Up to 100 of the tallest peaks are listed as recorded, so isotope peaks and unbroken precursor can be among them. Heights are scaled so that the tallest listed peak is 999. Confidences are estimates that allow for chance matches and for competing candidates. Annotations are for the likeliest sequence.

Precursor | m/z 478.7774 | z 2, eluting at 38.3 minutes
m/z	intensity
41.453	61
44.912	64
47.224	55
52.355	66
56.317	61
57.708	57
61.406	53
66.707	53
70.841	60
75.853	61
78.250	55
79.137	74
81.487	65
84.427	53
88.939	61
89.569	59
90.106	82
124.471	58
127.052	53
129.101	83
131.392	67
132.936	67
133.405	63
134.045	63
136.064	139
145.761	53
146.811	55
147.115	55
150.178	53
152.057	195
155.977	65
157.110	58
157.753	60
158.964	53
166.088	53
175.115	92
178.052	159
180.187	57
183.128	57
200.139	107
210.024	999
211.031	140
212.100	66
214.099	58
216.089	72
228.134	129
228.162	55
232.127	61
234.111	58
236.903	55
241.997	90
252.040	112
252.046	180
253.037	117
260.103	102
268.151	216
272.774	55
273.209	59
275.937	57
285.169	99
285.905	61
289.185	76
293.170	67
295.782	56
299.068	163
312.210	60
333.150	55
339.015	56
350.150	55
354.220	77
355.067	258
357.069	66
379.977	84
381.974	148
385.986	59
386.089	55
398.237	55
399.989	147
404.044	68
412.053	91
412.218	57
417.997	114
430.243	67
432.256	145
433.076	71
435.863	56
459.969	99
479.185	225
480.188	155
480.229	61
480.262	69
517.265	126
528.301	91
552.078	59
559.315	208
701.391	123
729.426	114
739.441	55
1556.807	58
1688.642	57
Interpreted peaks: 559.315 is y6 | 228.134 is b2 | 729.426 is y8 | 200.139 is a2 | 129.101 is y1-H2O | 289.185 is y3 | 147.115 is y1 | 398.237 is b4
Peptide: LNVAQAAAAK (strong)
Calculated monoisotopic mass: 955.5451 Da | Precursor mass error: -5.0 ppm | Explained intensity: 9% | Species: Chlamydomonas reinhardtii | Neutral mass: 955.540 Da | Order taken from the database: L1-N2, V3-A4, Q5-A7

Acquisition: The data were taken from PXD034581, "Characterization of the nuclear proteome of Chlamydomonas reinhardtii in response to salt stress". The sample material stems from Chlamydomonas reinhardtii. Protease used: trypsin. Instrument of acquisition: maXis.